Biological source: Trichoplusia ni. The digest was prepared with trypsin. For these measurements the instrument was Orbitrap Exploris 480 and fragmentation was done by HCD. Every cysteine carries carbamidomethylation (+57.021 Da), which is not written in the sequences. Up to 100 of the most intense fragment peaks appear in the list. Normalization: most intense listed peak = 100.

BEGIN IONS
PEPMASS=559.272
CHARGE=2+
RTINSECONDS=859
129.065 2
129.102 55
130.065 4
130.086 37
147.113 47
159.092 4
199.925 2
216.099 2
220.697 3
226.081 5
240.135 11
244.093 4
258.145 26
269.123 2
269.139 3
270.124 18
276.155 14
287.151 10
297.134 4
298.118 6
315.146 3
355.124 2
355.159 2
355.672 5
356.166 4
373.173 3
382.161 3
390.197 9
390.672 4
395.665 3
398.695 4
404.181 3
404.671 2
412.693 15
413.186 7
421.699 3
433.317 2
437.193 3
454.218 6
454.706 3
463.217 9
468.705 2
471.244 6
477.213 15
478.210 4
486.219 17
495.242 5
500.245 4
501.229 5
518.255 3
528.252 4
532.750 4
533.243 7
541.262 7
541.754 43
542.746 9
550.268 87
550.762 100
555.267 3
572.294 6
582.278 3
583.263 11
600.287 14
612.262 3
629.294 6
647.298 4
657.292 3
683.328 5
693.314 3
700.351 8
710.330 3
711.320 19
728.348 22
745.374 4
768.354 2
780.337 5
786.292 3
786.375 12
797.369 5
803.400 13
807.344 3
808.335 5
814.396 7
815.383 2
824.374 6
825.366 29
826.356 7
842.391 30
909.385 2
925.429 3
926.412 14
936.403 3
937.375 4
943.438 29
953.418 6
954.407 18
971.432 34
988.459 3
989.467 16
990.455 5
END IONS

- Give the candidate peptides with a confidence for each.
  QWREQNEK (confidence 0.99)

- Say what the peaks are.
  129.102 is y1-H2O, 130.086 is y1-NH3, 147.113 is y1, 159.092 is imm W, 216.099 is internal NE-CO, 226.081 is internal NE-H2O, 244.093 is internal NE, 258.145 is y2-H2O, 276.155 is y2, 287.151 is a2, 297.134 is b2-H2O, 298.118 is b2-NH3, 315.146 is b2, 355.672 is b5-H2O 2+, 356.166 is b5-NH3 2+, 373.173 is y3-NH3, 390.197 is y3, 412.693 is b6-H2O 2+, 413.186 is b6-NH3 2+, 421.699 is b6 2+, 454.218 is b3-NH3, 471.244 is b3, 477.213 is b7-H2O 2+, 486.219 is b7 2+, 495.242 is y7 2+, 500.245 is y4-H2O, 501.229 is y4-NH3, 518.255 is y4, 528.252 is internal REQN, 550.268 is prec-H2O 2+, 550.762 is prec-NH3 2+, 572.294 is a4, 582.278 is b4-H2O, 583.263 is b4-NH3, 600.287 is b4, 629.294 is y5-H2O, 647.298 is y5, 700.351 is a5, 710.330 is b5-H2O, 711.320 is b5-NH3, 728.348 is b5, 786.375 is y6-NH3, 803.400 is y6, 814.396 is a6, 824.374 is b6-H2O, 825.366 is b6-NH3, 842.391 is b6, 943.438 is a7, 953.418 is b7-H2O, 954.407 is b7-NH3, 971.432 is b7